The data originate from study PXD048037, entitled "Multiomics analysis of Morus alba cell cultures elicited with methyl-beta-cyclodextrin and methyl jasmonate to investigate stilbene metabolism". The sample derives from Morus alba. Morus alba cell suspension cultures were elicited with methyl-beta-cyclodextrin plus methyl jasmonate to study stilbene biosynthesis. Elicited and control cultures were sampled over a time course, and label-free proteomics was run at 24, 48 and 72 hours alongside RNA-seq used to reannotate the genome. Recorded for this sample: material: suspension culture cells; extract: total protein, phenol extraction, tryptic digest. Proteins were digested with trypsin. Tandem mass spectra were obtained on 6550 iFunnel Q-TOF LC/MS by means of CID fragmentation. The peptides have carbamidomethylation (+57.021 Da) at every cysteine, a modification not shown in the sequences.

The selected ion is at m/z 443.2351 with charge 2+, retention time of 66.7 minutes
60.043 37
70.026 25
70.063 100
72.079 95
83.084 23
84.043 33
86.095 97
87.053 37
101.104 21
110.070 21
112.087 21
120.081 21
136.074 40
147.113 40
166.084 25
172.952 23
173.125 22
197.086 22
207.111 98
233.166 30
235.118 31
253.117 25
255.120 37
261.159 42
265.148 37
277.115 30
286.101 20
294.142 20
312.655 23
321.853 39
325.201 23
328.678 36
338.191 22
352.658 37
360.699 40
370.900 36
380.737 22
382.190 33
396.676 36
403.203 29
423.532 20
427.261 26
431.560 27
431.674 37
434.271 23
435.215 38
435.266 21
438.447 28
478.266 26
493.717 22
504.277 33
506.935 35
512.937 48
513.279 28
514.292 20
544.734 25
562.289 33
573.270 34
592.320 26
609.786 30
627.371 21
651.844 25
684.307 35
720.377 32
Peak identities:
- imm P, 70.063
- imm Q-NH3, 84.043
- imm L/I, 86.095
- imm H, 110.070
- imm F, 120.081
- y1, 166.084
- y2-NH3, 277.115
- y2, 294.142
- y5-NH3++, 312.655
- b6++, 360.699
- b3, 382.190
- y4, 504.277
- b5, 592.320
- b6, 720.377
Putative peptide: FPHPLQF
Reliability: 50%